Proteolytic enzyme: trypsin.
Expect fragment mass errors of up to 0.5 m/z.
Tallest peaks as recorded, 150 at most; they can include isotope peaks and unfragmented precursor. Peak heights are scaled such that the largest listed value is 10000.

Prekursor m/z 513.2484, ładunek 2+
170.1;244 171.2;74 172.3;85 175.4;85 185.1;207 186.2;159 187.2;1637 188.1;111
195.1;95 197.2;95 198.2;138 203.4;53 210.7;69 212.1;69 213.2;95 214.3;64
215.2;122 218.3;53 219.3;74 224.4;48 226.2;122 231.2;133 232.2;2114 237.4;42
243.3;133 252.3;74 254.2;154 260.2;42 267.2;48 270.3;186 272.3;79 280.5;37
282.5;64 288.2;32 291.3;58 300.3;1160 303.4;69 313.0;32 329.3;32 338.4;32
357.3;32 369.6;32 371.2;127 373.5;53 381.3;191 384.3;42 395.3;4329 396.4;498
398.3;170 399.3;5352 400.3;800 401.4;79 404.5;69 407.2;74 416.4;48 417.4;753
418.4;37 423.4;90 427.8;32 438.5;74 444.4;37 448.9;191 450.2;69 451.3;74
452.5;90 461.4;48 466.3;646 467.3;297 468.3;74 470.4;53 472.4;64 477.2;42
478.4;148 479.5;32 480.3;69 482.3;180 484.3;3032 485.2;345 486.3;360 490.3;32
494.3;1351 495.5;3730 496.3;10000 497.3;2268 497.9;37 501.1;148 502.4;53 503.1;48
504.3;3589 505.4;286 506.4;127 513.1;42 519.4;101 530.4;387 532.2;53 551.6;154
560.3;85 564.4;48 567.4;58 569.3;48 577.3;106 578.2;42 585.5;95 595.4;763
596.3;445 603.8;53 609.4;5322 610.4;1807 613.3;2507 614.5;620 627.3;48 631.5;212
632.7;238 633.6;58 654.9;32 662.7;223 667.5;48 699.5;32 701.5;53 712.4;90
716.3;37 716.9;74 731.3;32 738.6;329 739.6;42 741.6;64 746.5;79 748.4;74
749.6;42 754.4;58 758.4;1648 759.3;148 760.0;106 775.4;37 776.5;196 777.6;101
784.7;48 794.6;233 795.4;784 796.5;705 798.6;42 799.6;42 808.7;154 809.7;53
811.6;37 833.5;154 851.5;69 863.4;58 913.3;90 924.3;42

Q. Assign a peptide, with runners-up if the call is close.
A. ETGEITYGR (secure)

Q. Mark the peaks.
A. 232.2 [y_2] | 395.3 [y_3] | 396.4 [y_3 iso1] | 399.3 [b_4-H2O] | 400.3 [b_4-H2O iso1] | 417.4 [b_4] | 418.4 [b_4 iso1] | 496.3 [y_4] | 497.3 [y_4 iso1] | 504.3 [precursor-H2O^2+] | 530.4 [b_5] | 609.4 [y_5] | 610.4 [y_5 iso1] | 613.3 [b_6-H2O] | 614.5 [b_6-H2O iso1] | 631.5 [b_6] | 794.6 [b_7] | 795.4 [y_7]